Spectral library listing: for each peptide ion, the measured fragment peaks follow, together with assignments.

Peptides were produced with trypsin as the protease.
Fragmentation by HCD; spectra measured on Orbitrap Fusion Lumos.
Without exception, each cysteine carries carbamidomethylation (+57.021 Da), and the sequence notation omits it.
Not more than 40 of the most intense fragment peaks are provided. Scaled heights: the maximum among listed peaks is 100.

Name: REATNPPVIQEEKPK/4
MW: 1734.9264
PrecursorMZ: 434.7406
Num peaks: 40
129.10 29 y1-H2O
147.11 16 y1
169.13 31 internal-PV-CO
175.12 18
178.22 12
197.13 19 internal-PV
201.12 15
228.65 19
244.17 24 y2
275.13 33
286.15 13 b2
308.63 16
322.86 13
326.79 18
357.19 31 b3
388.89 28 y10 3+
415.56 12
440.22 28 b4-H2O
456.29 66
457.30 32
458.24 32 b4
475.26 17
527.26 24
534.31 82 y9 2+
555.26 16 b5-NH3
572.28 100 b5
582.84 41 y10 2+
585.31 18
585.80 22
594.32 16
594.82 20
609.27 15
610.27 27
616.25 21
630.34 21 y5
639.30 13
715.32 13
741.39 16 y6-NH3
758.41 20 y6
871.50 28 y7
Certainty: firm